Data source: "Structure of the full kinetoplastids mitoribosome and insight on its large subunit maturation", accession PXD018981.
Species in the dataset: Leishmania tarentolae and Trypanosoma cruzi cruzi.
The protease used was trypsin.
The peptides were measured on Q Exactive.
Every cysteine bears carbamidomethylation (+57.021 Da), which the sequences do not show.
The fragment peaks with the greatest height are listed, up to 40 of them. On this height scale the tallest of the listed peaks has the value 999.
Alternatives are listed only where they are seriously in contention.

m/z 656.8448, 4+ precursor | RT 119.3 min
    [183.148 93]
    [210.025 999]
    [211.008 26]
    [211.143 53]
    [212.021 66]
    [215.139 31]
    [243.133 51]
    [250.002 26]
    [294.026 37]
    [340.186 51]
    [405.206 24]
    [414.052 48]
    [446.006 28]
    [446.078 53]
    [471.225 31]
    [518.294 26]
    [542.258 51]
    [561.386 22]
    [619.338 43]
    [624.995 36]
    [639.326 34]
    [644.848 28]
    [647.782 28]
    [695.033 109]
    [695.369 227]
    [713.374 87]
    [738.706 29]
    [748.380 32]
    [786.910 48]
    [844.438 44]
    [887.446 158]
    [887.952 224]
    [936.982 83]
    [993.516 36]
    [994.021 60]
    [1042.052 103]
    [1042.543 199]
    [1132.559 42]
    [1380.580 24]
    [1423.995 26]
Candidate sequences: {"APLEMPLVSNFHRPTSVETLTER": "high, 99%"}
Modified residues: none
Formula: C115H186N32O36S
Error: +2.8 ppm
Intensity explained: 44%
Backbone bonds with an ion: 12 of 22
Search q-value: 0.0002
Order not shown by the fragments: A1-E4, S9-N10, R13-V17, T21-R23
Labelled peaks: internal-PLE (340.19); y3+ (405.21); internal-PLEM (471.23); y4+ (518.29); b5+ (542.26); y5+ (619.34); y16+++ (625.00); b6+ (639.33); y11++ (644.85); y18+++ (695.03); y18+++ isotope (695.37); y12++ (713.37); y19+++ (738.71); y6+ (748.38); y13++ (786.91); y15++ (887.45); y15++ isotope (887.95); y16++ (936.98); y17++ (993.52); y17++ isotope (994.02); y18++ (1042.05)